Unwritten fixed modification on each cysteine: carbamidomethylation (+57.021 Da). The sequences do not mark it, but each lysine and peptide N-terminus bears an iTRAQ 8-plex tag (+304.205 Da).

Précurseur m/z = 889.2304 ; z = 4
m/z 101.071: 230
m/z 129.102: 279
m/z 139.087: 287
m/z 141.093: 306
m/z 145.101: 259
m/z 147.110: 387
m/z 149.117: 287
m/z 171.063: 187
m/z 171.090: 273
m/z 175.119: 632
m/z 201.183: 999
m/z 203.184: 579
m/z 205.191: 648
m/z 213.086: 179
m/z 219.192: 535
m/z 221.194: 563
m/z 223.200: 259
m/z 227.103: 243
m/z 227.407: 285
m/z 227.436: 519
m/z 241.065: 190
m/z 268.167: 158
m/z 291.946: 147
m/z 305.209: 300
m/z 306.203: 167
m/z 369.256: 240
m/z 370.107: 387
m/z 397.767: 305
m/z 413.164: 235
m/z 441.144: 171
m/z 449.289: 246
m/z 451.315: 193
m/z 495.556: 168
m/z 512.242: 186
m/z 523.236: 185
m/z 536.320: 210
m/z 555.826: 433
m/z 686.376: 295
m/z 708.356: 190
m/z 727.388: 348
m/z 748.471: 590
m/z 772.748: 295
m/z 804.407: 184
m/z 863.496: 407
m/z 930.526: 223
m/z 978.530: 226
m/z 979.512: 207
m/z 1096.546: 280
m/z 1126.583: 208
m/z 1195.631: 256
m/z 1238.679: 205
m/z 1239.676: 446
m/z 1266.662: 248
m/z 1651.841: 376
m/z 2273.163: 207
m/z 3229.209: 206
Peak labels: imm. Q at 101.071 | y1 at 175.119 | b1^2 at 369.256 | b2^2 at 397.767 | int. PEAD at 413.164 | y4 at 536.320 | b5^2 at 555.826 | b8-18^2 at 727.388 | y6 at 748.471 | b13^3 at 772.748 | y7 at 863.496 | y8 at 978.530 | y10 at 1238.679
Suggested sequence: KGMGQMETKPEADLFDDVITFIR (very likely, 90%)
Mods: only the fixed ones
Share of listed intensity explained: 25%
Backbone bonds with an ion: 9 of 22
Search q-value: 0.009
Order not fixed by the main ion series: M3-Q5, M6-D13, L14-F15, V18-I19, T20-I22

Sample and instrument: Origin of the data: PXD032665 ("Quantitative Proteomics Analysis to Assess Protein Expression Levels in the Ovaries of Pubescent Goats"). Taxon: Capra hircus. Sample conditions: strain: Anhui white goat; material: ovary; itraq mix: prepubertal and pubertal ovaries. The digestion used trypsin. The mass spectrometer was Q Exactive HF.